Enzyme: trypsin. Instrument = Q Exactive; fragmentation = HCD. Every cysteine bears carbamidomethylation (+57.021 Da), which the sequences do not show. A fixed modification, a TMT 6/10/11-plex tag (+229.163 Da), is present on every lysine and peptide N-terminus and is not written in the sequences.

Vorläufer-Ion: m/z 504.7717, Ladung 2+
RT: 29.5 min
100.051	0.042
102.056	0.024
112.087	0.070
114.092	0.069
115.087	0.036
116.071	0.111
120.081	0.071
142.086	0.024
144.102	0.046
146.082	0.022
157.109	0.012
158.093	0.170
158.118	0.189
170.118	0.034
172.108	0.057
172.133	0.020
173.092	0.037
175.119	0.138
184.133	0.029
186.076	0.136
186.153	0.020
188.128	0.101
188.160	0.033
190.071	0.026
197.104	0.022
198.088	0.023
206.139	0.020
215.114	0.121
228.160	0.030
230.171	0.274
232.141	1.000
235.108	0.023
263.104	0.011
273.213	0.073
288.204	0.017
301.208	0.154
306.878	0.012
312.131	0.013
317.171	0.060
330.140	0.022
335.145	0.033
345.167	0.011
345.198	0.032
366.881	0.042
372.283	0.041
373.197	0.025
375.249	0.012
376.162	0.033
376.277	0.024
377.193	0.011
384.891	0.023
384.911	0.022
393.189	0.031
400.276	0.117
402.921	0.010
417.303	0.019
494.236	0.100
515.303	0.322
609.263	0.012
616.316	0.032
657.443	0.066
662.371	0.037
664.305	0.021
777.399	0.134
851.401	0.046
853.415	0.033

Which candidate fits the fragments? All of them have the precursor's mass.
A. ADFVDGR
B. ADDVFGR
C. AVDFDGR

C fits best. Matched ions (b and y): 5 for A, 4 for B and 9 for C.

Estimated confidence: firm, 99%
Explained peaks:
232.141,y2
515.303,b3
230.171,whole tag
158.093,y1-NH3
301.208,b1
175.119,y1
777.399,b5
215.114,y2-NH3
400.276,b2
494.236,y4
273.213,a1
120.081,Imm-F
112.087,Imm-R-NH3
372.283,a2
662.371,b4
235.108,internal-DF-CO
330.140,y3-NH3
157.109,y1-H2O
609.263,y5
263.104,internal-DF